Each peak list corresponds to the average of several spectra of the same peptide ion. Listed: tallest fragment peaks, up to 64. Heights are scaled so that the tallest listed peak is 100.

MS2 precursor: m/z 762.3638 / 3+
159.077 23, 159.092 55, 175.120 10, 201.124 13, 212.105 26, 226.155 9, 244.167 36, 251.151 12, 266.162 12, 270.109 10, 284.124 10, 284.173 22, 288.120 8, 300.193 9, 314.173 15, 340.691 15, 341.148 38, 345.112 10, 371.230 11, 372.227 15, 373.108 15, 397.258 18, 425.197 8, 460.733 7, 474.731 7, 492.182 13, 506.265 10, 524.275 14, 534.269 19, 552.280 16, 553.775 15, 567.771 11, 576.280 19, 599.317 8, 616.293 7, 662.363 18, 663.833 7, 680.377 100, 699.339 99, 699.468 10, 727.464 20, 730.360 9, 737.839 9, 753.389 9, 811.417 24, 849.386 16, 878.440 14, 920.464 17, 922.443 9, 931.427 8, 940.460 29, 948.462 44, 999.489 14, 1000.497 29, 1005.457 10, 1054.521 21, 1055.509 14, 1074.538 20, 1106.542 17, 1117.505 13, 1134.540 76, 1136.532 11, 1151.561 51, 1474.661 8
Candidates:
  TGENQYRVWPNEMPADLHK	99%
PTMs: none
Elemental formula: C100H149N29O31S
Monoisotopic mass: 2284.0695 Da
Taxon: Escherichia coli
Interpreted peaks:
159.08 b2
159.09 imm. W
212.11 PN internal
251.15 LH internal
266.16 y2-H2O
270.11 b3-H2O
284.12 PAD internal
284.17 y2
288.12 b3
340.69 y6 2+
341.15 PNE internal
397.26 y3
425.20 b7 2+
474.73 b8 2+
534.27 PADLH internal
567.77 b9 2+
576.28 y10 2+
616.29 b10 2+
662.36 y6-H2O
680.38 y6
737.84 b12 2+
811.42 y7
849.39 b7
878.44 y14 2+
920.46 a8
922.44 y8-H2O
931.43 b8-NH3
940.46 y8
948.46 b8
999.49 y16 2+
1055.51 y17-NH3 2+
1106.54 a9
1117.51 b9-NH3
1134.54 b9
1151.56 y10
1474.66 b12

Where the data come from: Organism: Escherichia coli. The method of fragmentation was HCD.